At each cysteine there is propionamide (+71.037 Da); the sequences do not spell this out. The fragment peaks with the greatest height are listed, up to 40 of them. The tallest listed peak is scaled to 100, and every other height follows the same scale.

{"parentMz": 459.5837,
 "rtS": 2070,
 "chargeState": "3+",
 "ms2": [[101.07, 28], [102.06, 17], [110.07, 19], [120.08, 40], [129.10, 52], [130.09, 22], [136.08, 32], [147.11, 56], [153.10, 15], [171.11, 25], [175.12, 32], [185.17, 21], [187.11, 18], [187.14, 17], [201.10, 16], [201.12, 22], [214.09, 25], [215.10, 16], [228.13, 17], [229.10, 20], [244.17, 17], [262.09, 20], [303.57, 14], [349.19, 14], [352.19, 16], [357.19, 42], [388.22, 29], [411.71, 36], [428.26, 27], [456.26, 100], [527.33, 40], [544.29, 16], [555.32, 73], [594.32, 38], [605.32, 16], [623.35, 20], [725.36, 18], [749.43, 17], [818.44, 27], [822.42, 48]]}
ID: RAEVVPMYGVQK
Probability: 0.99
Other possibilities: none
Mods: none; Formula: C61H101N17O17S; Calculated mass: 1375.7282 Da; Share of listed intensity explained: 60%; Bonds covered: 6 of 11; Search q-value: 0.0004; From protein: Growth hormone inducible transmembrane protein (GHITM, Q3SZK3)
Peak identities:
* 147.11 = y1
* 594.32 = y5
* 725.36 = y6
* 822.42 = y7
* 411.71 = y7^2
* 357.19 = b3
* 456.26 = b4
* 555.32 = b5
* 129.10 = y1-H2O
* 130.09 = y1-NH3
* 428.26 = a4
* 527.33 = a5
* 201.10 = int PM-CO
* 228.13 = int VQ
* 229.10 = int PM
* 101.07 = imm(Q)
* 102.06 = imm(E)
* 136.08 = imm(Y)

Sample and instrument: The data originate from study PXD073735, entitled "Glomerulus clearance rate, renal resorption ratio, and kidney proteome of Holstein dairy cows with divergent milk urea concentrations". Taxon: Bos taurus. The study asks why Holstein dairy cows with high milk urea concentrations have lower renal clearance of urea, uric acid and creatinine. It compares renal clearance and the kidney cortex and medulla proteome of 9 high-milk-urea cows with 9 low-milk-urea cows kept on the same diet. The sample: strain: German Holstein; material: kidney cortex and medulla; medium: total mixed ration, 15% crude protein. The proteins had been digested by trypsin. Analysis was carried out on Q Exactive HF.